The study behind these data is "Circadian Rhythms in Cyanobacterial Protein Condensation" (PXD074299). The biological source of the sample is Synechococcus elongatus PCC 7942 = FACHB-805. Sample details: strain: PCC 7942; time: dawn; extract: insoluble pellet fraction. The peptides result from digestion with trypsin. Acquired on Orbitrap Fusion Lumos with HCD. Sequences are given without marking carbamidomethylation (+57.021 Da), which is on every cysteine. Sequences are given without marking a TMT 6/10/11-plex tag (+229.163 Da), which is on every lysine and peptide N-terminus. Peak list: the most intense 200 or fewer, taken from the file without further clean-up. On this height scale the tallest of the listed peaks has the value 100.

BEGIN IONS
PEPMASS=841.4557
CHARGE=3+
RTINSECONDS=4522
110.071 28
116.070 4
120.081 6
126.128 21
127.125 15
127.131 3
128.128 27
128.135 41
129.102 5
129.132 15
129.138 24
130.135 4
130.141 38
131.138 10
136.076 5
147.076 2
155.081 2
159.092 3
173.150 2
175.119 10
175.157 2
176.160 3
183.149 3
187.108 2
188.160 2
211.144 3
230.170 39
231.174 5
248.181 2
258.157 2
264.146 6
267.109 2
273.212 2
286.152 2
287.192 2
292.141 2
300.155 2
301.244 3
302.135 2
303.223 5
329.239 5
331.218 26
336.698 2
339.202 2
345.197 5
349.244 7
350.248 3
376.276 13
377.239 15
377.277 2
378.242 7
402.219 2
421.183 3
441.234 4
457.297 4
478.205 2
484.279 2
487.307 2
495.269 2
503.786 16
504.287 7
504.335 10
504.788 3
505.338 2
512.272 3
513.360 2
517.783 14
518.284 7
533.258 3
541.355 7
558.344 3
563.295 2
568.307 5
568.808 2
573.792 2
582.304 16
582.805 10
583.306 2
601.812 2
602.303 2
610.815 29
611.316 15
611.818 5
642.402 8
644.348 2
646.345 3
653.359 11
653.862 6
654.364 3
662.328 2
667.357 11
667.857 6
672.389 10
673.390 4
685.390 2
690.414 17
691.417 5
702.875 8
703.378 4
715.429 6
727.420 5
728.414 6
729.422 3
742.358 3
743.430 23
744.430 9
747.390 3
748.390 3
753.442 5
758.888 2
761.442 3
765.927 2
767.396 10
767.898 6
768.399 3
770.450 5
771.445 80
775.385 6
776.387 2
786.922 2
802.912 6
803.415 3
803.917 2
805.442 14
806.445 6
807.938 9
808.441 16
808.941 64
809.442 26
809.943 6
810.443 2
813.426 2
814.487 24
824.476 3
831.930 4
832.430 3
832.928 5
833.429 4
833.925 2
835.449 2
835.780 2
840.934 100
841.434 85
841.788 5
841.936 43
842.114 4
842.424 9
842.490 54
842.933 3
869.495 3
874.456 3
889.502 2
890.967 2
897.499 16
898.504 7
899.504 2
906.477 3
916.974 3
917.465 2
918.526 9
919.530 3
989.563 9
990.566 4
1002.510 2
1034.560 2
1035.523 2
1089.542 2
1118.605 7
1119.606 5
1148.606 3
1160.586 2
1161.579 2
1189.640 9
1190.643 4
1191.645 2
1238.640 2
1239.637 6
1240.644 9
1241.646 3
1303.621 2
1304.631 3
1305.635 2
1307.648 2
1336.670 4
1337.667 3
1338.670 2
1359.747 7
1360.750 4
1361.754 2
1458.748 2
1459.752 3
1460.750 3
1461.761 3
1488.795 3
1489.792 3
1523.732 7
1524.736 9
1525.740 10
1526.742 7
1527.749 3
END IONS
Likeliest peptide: VQTNAPGHEGLAEALDWQK
Confidence: almost certain, 99%
Lower-ranked matches: n/a
Mods: only the fixed ones
Elemental formula: C106[13C]8H178N28[15N]2O34
Calculated monoisotopic mass: 2521.3331 Da
Share of listed intensity explained: 43%
Cleavages seen: 17 of 18
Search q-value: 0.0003
Order taken from the database: P6-G7
Ion assignments: immonium H (110.071) | tag reporter (126.128) | tag reporter (127.125) | tag reporter (127.131) | tag reporter (128.128) | tag reporter (128.135) | tag reporter (129.132) | tag reporter (129.138) | tag reporter (130.135) | tag reporter (130.141) | tag reporter (131.138) | immonium W (159.092) | cleaved tag (230.170) | cleaved tag+i (231.174) | internal-PGH (292.141) | internal-EGL (300.155) | a1 (301.244) | b1 (329.239) | y1 (376.276) | y1+i (377.277) | internal-PGHE (421.183) | b2 (457.297) | internal-PGHEG (478.205) | y2-NH3 (487.307) | y2 (504.335) | y2+i (505.338) | b8(2+) (517.783) | b8(2+)+i (518.284) | b3 (558.344) | b9-NH3(2+) (573.792) | b9(2+) (582.304) | b9(2+)+i (582.805) | b9(2+)+2i (583.306) | b10-H2O(2+) (601.812) | b10-NH3(2+) (602.303) | b10(2+) (610.815) | b10(2+)+i (611.316) | b10(2+)+2i (611.818) | b11(2+) (667.357) | b11(2+)+i (667.857) | b4 (672.389) | b4+i (673.390) | y3 (690.414) | y3+i (691.417) | b12(2+) (702.875) | b12(2+)+i (703.378) | a5 (715.429) | b5 (743.430) | b5+i (744.430) | b13-NH3(2+) (758.888) | b13(2+) (767.396) | b13(2+)+i (767.898) | b13(2+)+2i (768.399) | b14(2+) (802.912) | b14(2+)+i (803.415) | b14(2+)+2i (803.917) | y4 (805.442) | y4+i (806.445) | y12(2+) (813.426) | y13-H2O(2+) (832.928) | y13-H2O(2+)+i (833.429) | y13-H2O(2+)+2i (833.925) | precursor-H2O(3+) (835.449) | precursor-H2O(3+)+i (835.780) | a7 (869.495) | b7 (897.499) | b7+i (898.504) | b7+2i (899.504) | b16(2+) (916.974) | b16(2+)+i (917.465) | y5 (918.526) | y5+i (919.530) | y6 (989.563) | y6+i (990.566) | b8 (1034.560) | y7 (1118.605) | y7+i (1119.606) | y8 (1189.640) | y8+i (1190.643) | y8+2i (1191.645) | y10 (1359.747) | y10+i (1360.750) | y10+2i (1361.754) | y11 (1488.795) | y11+i (1489.792)